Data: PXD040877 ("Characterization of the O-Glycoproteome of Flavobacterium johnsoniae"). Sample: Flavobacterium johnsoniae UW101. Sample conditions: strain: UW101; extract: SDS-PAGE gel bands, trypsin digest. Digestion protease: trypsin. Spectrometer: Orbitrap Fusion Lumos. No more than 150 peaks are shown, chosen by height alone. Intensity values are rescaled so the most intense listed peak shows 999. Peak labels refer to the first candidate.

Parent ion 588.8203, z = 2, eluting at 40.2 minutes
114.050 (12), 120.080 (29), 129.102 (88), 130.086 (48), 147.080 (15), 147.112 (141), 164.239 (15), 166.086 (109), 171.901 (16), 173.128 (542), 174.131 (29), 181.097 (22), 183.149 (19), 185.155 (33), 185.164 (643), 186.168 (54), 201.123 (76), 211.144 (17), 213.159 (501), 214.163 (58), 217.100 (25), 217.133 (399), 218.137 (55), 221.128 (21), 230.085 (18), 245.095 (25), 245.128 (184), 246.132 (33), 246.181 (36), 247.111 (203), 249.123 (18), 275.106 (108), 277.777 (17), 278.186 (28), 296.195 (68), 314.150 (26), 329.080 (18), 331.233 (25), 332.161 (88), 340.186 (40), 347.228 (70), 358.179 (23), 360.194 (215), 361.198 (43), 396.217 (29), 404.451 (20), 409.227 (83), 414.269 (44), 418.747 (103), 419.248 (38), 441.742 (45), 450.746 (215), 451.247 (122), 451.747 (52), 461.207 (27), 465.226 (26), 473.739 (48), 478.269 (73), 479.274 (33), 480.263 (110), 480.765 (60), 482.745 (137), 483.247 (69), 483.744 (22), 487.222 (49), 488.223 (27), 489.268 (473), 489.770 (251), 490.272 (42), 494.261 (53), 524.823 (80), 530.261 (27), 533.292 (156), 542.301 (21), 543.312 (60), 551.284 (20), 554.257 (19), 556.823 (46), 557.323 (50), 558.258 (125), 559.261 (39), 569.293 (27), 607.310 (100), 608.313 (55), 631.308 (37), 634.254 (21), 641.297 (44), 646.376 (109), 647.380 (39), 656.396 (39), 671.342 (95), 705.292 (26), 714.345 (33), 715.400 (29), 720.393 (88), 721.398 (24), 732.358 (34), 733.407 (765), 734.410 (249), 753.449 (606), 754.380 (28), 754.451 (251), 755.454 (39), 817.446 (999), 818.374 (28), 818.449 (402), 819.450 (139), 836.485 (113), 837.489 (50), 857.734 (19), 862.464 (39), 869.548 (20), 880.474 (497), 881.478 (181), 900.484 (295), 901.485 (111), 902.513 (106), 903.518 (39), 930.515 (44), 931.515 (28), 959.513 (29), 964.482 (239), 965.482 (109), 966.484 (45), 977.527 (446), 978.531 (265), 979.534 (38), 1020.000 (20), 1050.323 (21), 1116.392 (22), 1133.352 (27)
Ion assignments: y1-H2O+ at 129.102, y1-NH3+ at 130.086, y1+ at 147.112, a2+ at 185.164, a2+ isotope at 186.168, b2+ at 213.159, b2+ isotope at 214.163, b3-CH4SO+ at 296.195, y3+ at 331.233, int. M(+15.99)AI at 332.161, int. PLE at 340.186, int. M(+15.99)PL at 358.179, b3+ at 360.194, b3+ isotope at 361.198, y7++ at 409.227, y4-CH4SO+ at 414.269, y8-CH4SO++ at 450.746, y8-CH4SO++ isotope at 451.247, y8-CH4SO++ 2nd isotope at 451.747, int. LEM(+15.99)A at 461.207, y8-H2O++ at 473.739, y4+ at 478.269, y4+ isotope at 479.274, y8++ at 482.745, y8++ isotope at 483.247, y8++ 2nd isotope at 483.744, int. M(+15.99)PLE at 487.222, int. M(+15.99)PLE isotope at 488.223, y5-CH4SO+ at 543.312, p-CH4SO++ at 556.823, p-CH4SO++ isotope at 557.323, int. PLEM(+15.99)A at 558.258, int. PLEM(+15.99)A isotope at 559.261, y5+ at 607.310, y5+ isotope at 608.313, y6-CH4SO+ at 656.396, int. PLEM(+15.99)AI at 671.342, y6+ at 720.393, y6+ isotope at 721.398, y7-CH4SO+ at 753.449, y7-CH4SO+ isotope at 754.451, y7-CH4SO+ 2nd isotope at 755.454, y7+ at 817.446, y7+ isotope at 818.449, y7+ 2nd isotope at 819.450, y8-CH4SO+ at 900.484, y8-CH4SO+ isotope at 901.485, y8+ at 964.482, y8+ isotope at 965.482, y8+ 2nd isotope at 966.484
Proposed sequence: LVM(+15.99)PLEM(+15.99)AIK (confidence 99%)
Modifications: oxidation on M3 and oxidation on M7
Calculated mass: 1175.6294 Da
Precursor mass error: -2.9 ppm
Matched intensity: 49%
Source protein: NADH-quinone oxidoreductase subunit I (nuoI, A5FKJ9)
Protein positions: 164-173
Neutral mass: 1175.626 Da